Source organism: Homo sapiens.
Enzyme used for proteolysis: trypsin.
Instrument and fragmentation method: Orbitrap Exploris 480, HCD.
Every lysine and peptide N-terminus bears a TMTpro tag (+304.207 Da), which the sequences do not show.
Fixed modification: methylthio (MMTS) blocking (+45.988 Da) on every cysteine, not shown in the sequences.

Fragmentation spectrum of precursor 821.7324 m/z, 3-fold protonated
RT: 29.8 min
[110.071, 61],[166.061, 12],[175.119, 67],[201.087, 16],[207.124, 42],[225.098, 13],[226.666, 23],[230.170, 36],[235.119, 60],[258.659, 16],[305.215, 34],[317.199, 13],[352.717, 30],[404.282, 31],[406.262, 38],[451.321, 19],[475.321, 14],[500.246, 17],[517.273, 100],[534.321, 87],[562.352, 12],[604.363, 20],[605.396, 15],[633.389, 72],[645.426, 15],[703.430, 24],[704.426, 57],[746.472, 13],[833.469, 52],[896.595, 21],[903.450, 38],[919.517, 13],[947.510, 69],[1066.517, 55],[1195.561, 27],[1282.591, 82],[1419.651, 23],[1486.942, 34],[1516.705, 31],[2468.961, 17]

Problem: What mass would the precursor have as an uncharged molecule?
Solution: It comes to 2462.175 Da, via (m/z − 1.00728) × 3.

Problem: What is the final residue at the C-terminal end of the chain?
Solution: Arginine, R.

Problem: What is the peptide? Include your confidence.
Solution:
1. TQVAENPHSEYGLTDNVER, probability 0.99

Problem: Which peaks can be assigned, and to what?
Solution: 110.071 (H immonium); 175.119 (y1); 201.087 (int(AE)); 207.124 (int(PH-28)); 225.098 (int(HS)); 235.119 (int(PH)); 305.215 (cleaved tag); 406.262 (b1); 500.246 (y4-17); 517.273 (y4); 534.321 (b2); 605.396 (a3); 633.389 (b3); 704.426 (b4); 833.469 (b5); 903.450 (y8); 919.517 (a6); 947.510 (b6); 1066.517 (y9); 1195.561 (y10); 1282.591 (y11); 1419.651 (y12); 1516.705 (y13)

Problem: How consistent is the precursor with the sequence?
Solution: Taking 821.7406 as the calculated m/z, the error equals -9.9 ppm.

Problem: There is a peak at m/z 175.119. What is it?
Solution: The annotation at m/z 175.119 is y1, which stands for the last residue (R), charge 1+.

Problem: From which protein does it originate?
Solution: Protein dpy-30 homolog (DPY30, Q9C005), residues 11 to 29.

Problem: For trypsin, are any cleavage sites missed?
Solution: No site was missed.